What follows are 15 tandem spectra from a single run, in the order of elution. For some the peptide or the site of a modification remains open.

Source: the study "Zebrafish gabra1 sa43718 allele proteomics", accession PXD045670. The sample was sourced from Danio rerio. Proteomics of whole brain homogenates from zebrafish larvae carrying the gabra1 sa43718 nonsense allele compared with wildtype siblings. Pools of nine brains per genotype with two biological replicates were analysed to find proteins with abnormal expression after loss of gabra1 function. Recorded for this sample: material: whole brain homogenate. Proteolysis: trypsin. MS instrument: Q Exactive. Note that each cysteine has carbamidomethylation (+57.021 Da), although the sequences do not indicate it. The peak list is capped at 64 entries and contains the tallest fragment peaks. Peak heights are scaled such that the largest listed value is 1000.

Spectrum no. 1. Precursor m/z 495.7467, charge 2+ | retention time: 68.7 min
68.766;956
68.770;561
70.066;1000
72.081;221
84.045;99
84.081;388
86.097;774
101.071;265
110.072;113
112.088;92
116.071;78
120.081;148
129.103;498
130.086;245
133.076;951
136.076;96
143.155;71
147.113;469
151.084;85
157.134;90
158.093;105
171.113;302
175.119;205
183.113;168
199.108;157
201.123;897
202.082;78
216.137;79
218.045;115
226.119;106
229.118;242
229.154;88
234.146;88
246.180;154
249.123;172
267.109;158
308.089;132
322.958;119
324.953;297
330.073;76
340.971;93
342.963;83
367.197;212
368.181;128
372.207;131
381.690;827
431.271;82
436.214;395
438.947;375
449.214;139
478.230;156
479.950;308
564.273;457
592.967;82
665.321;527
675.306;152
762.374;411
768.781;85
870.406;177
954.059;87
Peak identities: 70.066 = imm(P); 84.045 = imm(Q-NH3); 86.097 = imm(L/I); 101.071 = imm(Q); 112.088 = imm(R-NH3); 158.093 = y1-NH3; 175.119 = y1; 201.123 = a2; 229.118 = b2; 381.690 = y7^2+; 436.214 = y4; 564.273 = y5; 665.321 = y6; 762.374 = y7
Peptide call: LDPTQSSSR
Reliability: almost certain
Modifications: none

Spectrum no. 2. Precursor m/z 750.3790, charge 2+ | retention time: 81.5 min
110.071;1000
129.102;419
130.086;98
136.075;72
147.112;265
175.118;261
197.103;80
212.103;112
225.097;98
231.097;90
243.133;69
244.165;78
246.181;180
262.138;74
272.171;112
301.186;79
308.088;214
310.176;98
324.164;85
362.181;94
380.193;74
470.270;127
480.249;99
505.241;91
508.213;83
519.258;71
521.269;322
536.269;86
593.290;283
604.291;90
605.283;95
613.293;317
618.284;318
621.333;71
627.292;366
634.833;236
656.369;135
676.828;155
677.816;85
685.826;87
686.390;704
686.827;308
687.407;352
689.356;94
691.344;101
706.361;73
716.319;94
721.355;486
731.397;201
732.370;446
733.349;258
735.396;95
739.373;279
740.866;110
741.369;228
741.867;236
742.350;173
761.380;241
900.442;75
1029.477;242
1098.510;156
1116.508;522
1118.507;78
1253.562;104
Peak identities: 110.071 = imm(H); 129.102 = y1-H2O; 130.086 = y1-NH3; 147.112 = y1; 231.097 = b2; 246.181 = y2; 324.164 = int(SHV); 470.270 = y4; 618.284 = b11-H2O^2+; 627.292 = b11^2+; 634.833 = y11^2+; 676.828 = b12^2+; 716.319 = b6; 740.866 = p-H2O^2+; 741.369 = p-NH3^2+; 741.867 = p-NH3^2+ isotope; 900.442 = b8; 1029.477 = b9; 1098.510 = b10-H2O; 1116.508 = b10; 1253.562 = b11
Peptide call: TEERAELAESHVK with an M+1 precursor
Reliability: highly likely
Modifications: none

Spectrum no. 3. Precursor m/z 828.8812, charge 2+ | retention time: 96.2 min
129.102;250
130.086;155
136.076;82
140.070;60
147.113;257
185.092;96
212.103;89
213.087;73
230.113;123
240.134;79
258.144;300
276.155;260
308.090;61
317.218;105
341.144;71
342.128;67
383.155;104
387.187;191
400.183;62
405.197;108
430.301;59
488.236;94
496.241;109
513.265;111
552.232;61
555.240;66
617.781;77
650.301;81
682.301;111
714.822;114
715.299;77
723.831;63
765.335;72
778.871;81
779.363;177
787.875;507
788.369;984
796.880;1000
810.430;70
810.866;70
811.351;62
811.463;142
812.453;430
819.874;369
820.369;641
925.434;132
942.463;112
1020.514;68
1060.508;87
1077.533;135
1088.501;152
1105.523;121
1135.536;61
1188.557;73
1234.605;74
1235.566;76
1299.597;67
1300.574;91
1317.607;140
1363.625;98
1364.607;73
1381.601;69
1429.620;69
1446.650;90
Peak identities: 129.102 = y1-H2O; 130.086 = y1-NH3; 136.076 = imm(Y); 147.113 = y1; 212.103 = b2-H2O; 213.087 = b2-NH3; 230.113 = b2; 258.144 = y2-H2O; 276.155 = y2; 341.144 = b3-H2O; 342.128 = b3-NH3; 387.187 = y3-H2O; 405.197 = y3; 488.236 = y4-CH4SO; 552.232 = y4; 555.240 = b5-H2O; 617.781 = b10-H2O^2+; 682.301 = b11-H2O^2+; 715.299 = y5; 765.335 = y6-CH4SO; 796.880 = p-CH4SO^2+; 819.874 = p-H2O^2+; 820.369 = p-NH3^2+; 925.434 = b8-NH3; 942.463 = b8; 1020.514 = y8-CH4SO; 1077.533 = a9; 1088.501 = b9-NH3; 1105.523 = b9; 1135.536 = y9-CH4SO; 1188.557 = b10-CH4SO; 1234.605 = y10-CH4SO; 1317.607 = b11-CH4SO; 1381.601 = b11; 1446.650 = b12-CH4SO
Peptide call: QTEVDRVNYM(ox)EEK
Reliability: almost certain
Modifications: oxidation on M10

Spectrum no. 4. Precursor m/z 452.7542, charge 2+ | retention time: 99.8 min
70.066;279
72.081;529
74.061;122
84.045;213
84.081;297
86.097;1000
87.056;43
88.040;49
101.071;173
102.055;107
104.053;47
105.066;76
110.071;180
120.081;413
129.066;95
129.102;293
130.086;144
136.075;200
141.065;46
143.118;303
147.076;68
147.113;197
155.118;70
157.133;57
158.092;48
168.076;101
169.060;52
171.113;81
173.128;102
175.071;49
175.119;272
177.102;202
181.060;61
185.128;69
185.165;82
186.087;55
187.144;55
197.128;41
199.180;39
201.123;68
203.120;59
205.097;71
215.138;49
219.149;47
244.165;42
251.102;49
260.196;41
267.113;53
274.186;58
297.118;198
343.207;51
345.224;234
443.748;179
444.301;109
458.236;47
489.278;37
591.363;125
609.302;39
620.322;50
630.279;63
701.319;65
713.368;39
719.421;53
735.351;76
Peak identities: 72.081 = imm(V); 84.045 = imm(Q-NH3); 101.071 = a1; 120.081 = imm(F); 158.092 = a2; 168.076 = b2-H2O; 169.060 = b2-NH3; 175.119 = y1; 186.087 = b2; 274.186 = y2; 297.118 = b3-NH3; 345.224 = y3; 443.748 = p-H2O^2+; 444.301 = y4; 591.363 = y5; 713.368 = b7-NH3; 719.421 = y6
Peptide call: QGQFVAVR
Reliability: almost certain
Modifications: none

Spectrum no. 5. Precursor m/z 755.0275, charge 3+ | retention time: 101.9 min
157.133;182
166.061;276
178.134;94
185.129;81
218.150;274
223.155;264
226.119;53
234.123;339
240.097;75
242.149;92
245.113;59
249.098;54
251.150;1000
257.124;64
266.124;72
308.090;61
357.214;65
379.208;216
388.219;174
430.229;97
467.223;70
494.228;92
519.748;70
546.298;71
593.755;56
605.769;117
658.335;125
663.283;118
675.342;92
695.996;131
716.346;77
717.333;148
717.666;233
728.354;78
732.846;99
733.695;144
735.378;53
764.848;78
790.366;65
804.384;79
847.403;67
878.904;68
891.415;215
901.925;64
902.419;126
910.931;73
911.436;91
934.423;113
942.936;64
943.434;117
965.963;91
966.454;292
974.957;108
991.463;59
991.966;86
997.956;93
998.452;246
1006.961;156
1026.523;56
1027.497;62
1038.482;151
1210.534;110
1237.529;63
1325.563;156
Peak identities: 218.150 = y2; 223.155 = a2; 251.150 = b2; 357.214 = int(IDK); 379.208 = b3; 430.229 = y4-CH4SO; 494.228 = y4; 593.755 = y9^2+; 717.333 = y17^3+; 717.666 = y17^3+ isotope; 732.846 = y12-CH4SO^2+; 733.695 = p-CH4SO^3+; 735.378 = b6; 764.848 = y12^2+; 878.904 = y14^2+; 910.931 = y15-CH4SO^2+; 911.436 = y15-CH4SO^2+ isotope; 934.423 = y15-NH3^2+; 942.936 = y15^2+; 943.434 = y15^2+ isotope; 997.956 = y16-H2O^2+; 998.452 = y16-NH3^2+; 1006.961 = y16^2+; 1237.529 = y10-CH4SO
Peptide call: LHQQIDKVDEERYDM(ox)EAK
Reliability: highly likely
Modifications: oxidation on M15

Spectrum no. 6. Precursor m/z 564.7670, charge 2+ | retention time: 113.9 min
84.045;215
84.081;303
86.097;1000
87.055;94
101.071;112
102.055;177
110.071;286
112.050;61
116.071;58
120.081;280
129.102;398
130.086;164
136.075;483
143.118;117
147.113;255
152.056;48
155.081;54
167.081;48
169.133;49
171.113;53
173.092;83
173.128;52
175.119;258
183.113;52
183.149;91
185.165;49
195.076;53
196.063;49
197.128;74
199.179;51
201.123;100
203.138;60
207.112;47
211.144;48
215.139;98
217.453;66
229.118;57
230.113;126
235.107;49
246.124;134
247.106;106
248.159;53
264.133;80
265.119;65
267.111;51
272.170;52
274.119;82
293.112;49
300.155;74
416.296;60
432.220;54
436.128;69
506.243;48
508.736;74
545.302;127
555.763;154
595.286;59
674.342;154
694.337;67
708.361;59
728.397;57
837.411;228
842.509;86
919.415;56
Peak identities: 84.045 = imm(E-H2O); 86.097 = imm(L/I); 101.071 = a1; 102.055 = imm(E); 136.075 = imm(Y); 175.119 = y1; 264.133 = a2; 274.119 = b2-H2O; 432.220 = y3; 545.302 = y4; 555.763 = p-H2O^2+; 674.342 = y5; 837.411 = y6
Peptide call: QYYELQER
Reliability: highly likely
Modifications: none

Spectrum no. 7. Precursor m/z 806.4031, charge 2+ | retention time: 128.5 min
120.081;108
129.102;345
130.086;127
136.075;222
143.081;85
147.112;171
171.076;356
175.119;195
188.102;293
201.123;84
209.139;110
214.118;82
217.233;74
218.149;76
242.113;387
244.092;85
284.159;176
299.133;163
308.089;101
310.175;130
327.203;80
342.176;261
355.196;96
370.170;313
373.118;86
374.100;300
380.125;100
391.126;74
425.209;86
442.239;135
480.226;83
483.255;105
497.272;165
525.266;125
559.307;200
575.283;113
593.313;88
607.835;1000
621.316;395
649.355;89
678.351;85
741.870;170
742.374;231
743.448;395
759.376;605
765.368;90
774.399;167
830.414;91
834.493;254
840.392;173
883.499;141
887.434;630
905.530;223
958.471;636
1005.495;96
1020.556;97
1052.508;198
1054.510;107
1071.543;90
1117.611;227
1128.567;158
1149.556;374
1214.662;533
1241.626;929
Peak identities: 136.075 = imm(Y); 175.119 = y1; 380.125 = b3-H2O; 559.307 = y10^2+; 607.835 = y11^2+; 774.399 = p-CH4SO^2+; 834.493 = y7; 905.530 = y8; 1020.556 = y9; 1117.611 = y10; 1214.662 = y11
Peptide call: YSM(ox)PPDAPHLLQAR
Reliability: highly likely
Modifications: oxidation on M3

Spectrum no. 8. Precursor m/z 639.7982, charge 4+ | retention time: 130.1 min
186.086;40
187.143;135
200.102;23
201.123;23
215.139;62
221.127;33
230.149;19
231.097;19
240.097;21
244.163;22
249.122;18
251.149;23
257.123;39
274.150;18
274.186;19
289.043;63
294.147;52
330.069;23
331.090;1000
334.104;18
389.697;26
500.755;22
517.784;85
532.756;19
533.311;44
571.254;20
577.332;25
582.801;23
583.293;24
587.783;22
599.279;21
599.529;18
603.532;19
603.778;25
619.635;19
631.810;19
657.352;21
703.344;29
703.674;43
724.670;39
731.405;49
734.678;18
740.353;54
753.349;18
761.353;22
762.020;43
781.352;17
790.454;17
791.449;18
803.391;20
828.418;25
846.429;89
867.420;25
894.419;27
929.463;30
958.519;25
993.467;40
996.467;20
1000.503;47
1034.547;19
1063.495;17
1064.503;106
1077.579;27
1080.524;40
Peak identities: 230.149 = y2-CH4SO; 240.097 = b3-NH3; 257.123 = b3; 294.147 = y2; 389.697 = y6^2+; 577.332 = y5-CH4SO; 619.635 = y16^3+; 724.670 = y19^3+; 761.353 = y6-NH3; 803.391 = y14^2+; 993.467 = y17^2+
Peptide call: AGQQGEEHNGGRDLESLHSFIM(ox)K
Reliability: highly likely
Modifications: oxidation on M22

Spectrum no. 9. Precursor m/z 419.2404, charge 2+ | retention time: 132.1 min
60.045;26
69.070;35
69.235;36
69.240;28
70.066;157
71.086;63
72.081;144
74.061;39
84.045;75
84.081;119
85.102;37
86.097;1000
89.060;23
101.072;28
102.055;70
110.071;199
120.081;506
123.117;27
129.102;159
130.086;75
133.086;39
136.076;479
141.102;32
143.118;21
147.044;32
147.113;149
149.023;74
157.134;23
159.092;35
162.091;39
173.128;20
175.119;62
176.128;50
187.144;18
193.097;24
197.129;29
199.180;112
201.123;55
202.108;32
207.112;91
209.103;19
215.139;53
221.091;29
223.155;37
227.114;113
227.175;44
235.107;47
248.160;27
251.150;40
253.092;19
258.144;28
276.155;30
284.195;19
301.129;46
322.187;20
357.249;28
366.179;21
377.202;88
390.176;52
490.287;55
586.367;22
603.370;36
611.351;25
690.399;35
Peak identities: 60.045 = imm(S); 74.061 = imm(T); 84.045 = imm(E-H2O); 84.081 = imm(K-NH3); 86.097 = imm(L/I); 102.055 = imm(E); 120.081 = imm(F); 129.102 = y1-H2O; 130.086 = y1-NH3; 147.113 = y1; 173.128 = int(SI-CO); 187.144 = int(LT-CO); 197.129 = int(LT-H2O); 199.180 = int(IL-CO); 201.123 = int(SI); 207.112 = a2; 215.139 = int(LT); 227.175 = int(IL); 235.107 = b2; 258.144 = y2-H2O; 276.155 = y2; 377.202 = y3; 490.287 = y4; 603.370 = y5; 690.399 = y6
Peptide call: FSILTEK
Reliability: almost certain
Modifications: none

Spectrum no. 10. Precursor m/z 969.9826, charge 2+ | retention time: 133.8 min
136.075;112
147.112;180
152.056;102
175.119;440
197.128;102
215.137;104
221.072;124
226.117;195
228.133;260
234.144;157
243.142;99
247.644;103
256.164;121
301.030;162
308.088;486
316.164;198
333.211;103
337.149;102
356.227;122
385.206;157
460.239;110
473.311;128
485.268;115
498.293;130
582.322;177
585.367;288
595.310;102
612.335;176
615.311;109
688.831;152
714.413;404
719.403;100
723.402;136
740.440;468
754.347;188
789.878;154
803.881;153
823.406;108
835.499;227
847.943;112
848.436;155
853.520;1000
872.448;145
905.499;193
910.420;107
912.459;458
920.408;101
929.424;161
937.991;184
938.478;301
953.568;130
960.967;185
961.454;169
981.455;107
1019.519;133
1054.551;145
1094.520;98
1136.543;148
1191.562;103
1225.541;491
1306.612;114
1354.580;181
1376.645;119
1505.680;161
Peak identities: 175.119 = y1; 585.367 = y5; 714.413 = y6; 847.943 = y15^2+; 912.459 = y16^2+; 960.967 = p-H2O^2+; 961.454 = p-NH3^2+; 1054.551 = y9; 1225.541 = b11; 1354.580 = b12
Peptide call: DEQGAERVPQDEPSLLR
Reliability: highly likely
Modifications: none

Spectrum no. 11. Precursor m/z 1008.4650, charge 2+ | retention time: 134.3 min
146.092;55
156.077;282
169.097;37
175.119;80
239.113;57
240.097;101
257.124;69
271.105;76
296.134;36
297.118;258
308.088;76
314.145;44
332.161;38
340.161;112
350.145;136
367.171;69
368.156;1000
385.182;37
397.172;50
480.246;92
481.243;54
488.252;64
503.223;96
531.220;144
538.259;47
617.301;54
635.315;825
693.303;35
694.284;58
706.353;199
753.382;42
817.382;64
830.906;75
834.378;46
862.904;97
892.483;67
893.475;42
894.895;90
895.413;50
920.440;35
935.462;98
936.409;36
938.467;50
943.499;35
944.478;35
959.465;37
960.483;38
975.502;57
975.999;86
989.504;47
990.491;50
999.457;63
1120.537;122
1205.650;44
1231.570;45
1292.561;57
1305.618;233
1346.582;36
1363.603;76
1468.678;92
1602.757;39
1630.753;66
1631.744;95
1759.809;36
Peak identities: 156.077 = y1; 169.097 = int(AP); 239.113 = b2-H2O; 240.097 = b2-NH3; 257.124 = b2; 271.105 = y2; 296.134 = b3-H2O; 297.118 = b3-NH3; 314.145 = b3; 350.145 = y3-H2O; 367.171 = b4-H2O; 368.156 = y3; 385.182 = b4; 480.246 = int(PGLPD); 481.243 = y4; 531.220 = b5-NH3; 538.259 = y5; 617.301 = y6-H2O; 635.315 = y6; 693.303 = b6-H2O; 694.284 = b6-NH3; 706.353 = y7; 817.382 = y8-NH3; 935.462 = y9; 999.457 = p-H2O^2+; 1120.537 = y11; 1231.570 = y12-NH3; 1292.561 = b12-H2O; 1305.618 = y13; 1363.603 = b13-H2O; 1468.678 = y14; 1630.753 = b16-H2O; 1631.744 = y15; 1759.809 = y17
Peptide call: QQGAYYGQGQTQAPGLPDH
Reliability: almost certain
Modifications: none

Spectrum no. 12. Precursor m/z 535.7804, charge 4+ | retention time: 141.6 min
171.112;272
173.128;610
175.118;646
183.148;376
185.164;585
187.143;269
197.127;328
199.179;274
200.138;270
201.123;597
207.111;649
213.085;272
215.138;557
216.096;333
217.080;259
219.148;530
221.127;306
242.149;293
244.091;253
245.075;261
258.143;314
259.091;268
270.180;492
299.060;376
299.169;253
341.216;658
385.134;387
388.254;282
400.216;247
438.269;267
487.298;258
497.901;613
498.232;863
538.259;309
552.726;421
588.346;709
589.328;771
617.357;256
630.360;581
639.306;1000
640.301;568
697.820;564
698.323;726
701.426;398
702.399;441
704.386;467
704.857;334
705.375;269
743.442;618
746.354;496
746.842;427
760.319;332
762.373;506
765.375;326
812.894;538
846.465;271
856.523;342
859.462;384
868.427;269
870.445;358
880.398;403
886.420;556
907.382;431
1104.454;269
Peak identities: 258.143 = y5-NH3^2+; 270.180 = b3; 589.328 = y6; 617.357 = b6; 702.399 = y7; 704.857 = y13^2+; 762.373 = y14^2+; 812.894 = y15^2+; 886.420 = y16^2+
Peptide call: VGIVFTDGRSQDYIGDAAKK
Reliability: highly likely
Modifications: none

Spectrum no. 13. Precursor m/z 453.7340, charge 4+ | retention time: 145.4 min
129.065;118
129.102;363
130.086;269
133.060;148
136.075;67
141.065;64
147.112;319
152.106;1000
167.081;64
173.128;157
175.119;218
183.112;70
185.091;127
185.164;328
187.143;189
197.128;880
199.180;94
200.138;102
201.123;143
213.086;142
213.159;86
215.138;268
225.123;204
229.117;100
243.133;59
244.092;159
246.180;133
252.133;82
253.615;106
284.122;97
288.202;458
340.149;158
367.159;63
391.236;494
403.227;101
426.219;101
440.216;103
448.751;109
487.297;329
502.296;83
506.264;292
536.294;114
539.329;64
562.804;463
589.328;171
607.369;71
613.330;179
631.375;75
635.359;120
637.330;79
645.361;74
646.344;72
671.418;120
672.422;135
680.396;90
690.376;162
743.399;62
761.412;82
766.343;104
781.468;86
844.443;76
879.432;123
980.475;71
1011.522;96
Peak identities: 129.102 = y1-H2O; 130.086 = y1-NH3; 147.112 = y1; 215.138 = a2; 225.123 = b2-H2O; 243.133 = b2; 246.180 = y2; 340.149 = b3-H2O; 391.236 = y6^2+; 448.751 = y7^2+; 506.264 = y8^2+; 536.294 = int(IREH); 562.804 = y9^2+; 613.330 = y10^2+; 781.468 = y6; 1011.522 = y8
Peptide call: ELDQTTLDDIREHVK
Reliability: almost certain
Modifications: none
Likely co-fragmented peptide: VIDPATATSVDLR, 3+, precursor 453.25. Ions: 175.119 = y1; 213.159 = b2; 288.202 = y2; 403.227 = y3; 502.296 = y4; 589.328 = y5; 690.376 = y6; 761.412 = y7

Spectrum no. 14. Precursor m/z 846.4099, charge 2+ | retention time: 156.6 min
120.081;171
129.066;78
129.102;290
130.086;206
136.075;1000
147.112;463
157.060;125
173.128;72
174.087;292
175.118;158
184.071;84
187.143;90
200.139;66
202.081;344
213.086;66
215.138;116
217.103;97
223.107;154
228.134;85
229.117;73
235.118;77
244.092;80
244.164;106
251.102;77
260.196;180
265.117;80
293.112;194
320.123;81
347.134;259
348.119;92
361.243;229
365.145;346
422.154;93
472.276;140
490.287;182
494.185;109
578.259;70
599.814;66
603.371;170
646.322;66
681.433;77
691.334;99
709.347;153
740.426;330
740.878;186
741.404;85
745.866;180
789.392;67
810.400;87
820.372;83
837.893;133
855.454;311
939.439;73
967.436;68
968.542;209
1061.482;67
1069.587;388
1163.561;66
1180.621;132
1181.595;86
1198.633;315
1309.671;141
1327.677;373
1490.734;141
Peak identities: 129.102 = y1-H2O; 130.086 = y1-NH3; 136.075 = imm(Y); 147.112 = y1; 174.087 = a2; 184.071 = b2-H2O; 187.143 = int(TL-CO); 202.081 = b2; 215.138 = int(TL); 223.107 = int(SY-CO); 229.117 = int(LD); 251.102 = int(SY); 260.196 = y2; 265.117 = int(YE-CO); 293.112 = int(YE); 347.134 = b3-H2O; 348.119 = b3-NH3; 361.243 = y3; 365.145 = b3; 422.154 = int(YEE); 472.276 = y4-H2O; 490.287 = y4; 494.185 = b4; 599.814 = y10^2+; 603.371 = y5; 740.426 = y6; 745.866 = y12^2+; 789.392 = y13^2+; 837.893 = p-NH3^2+; 855.454 = y7; 968.542 = y8; 1069.587 = y9; 1180.621 = y10-H2O; 1181.595 = y10-NH3; 1198.633 = y10; 1309.671 = y11-H2O; 1327.677 = y11; 1490.734 = y12
Peptide call: NSYEETLDHLETLK
Reliability: about even
Alternatives: NSYEETLDHLETIK (about even)
The sequence fits with Ile and with Leu.

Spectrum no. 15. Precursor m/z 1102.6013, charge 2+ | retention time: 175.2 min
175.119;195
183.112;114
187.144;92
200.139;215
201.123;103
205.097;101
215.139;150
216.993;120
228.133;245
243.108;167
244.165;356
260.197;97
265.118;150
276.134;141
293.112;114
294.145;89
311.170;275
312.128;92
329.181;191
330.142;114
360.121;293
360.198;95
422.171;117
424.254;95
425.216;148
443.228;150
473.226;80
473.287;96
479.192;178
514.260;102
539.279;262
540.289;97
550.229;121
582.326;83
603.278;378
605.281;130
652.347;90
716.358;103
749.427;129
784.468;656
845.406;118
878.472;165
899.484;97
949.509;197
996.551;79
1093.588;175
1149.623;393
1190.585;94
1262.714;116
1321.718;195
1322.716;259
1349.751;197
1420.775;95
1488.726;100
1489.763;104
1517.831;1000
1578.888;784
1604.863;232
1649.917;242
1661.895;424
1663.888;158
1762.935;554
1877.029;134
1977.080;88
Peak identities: 175.119 = y1; 183.112 = int(VT-H2O); 187.144 = int(TI-CO); 200.139 = a2; 201.123 = int(VT); 215.139 = int(TI); 228.133 = b2; 265.118 = int(EY-CO); 293.112 = int(EY); 311.170 = b3-H2O; 329.181 = b3; 360.198 = y3; 424.254 = b4-H2O; 473.287 = y4; 582.326 = b6-H2O; 749.427 = y6; 878.472 = y7; 949.509 = y8; 1093.588 = p-H2O^2+; 1149.623 = y10; 1262.714 = y11; 1349.751 = y12; 1420.775 = y13; 1517.831 = y14; 1604.863 = y15; 1661.895 = y16; 1762.935 = y17; 1977.080 = y19
Peptide call: QVTITGSPASISLAEYLINAR
Reliability: highly likely
Modifications: none